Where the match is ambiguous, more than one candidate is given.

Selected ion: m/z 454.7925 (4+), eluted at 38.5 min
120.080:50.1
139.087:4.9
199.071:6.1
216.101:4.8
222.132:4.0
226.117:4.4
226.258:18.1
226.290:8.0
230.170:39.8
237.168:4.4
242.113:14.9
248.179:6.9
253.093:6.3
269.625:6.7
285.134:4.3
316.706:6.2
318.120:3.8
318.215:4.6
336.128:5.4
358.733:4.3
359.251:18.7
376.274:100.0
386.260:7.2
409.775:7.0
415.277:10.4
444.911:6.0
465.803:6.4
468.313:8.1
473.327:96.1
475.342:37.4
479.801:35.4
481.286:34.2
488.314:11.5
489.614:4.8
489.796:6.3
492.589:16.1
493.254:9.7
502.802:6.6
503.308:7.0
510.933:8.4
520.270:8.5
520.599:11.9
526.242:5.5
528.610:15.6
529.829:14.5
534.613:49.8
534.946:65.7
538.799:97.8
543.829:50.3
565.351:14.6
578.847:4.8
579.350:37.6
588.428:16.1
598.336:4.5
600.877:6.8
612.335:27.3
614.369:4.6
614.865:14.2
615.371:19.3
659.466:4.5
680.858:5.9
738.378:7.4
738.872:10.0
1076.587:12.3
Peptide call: (+229.16)-EK(+229.16)LEQAAIVK(+229.16) - high
Mods: a TMT 6/10/11-plex tag on the N-terminus, a TMT 6/10/11-plex tag on K2 and a TMT 6/10/11-plex tag on K10 | Chemical formula: C74[13C]12H149N16[15N]3O22 | Calculated mass: 1815.1438 Da | Precursor error: -1.6 ppm | Bond coverage: 8 of 9 | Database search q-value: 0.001 | Protein: Peptidyl-prolyl cis-trans isomerase FKBP5 (FKBP5, Q13451) | Observed mass: 1815.141 Da | Order not fixed by the main ion series: E1-K2
Peak identities: intact tag = 230.170, b2++ = 358.733, y1-NH3 = 359.251, y1 = 376.274, b3++ = 415.277, y2 = 475.342, b4++ = 479.801, b5++ = 543.829, b6++ = 579.350, y3 = 588.428, b7++ = 614.865, b7++ isotope = 615.371, y4 = 659.466

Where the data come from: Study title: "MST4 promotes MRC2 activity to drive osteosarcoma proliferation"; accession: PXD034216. Organism of origin: Homo sapiens. Recorded for this sample: strain: SaOS-2; material: osteosarcoma cells; tmt mix: MST4 overexpression and empty vector control, three replicates each. Protein digestion was performed with trypsin. Spectra from Orbitrap Fusion, fragmentation method HCD.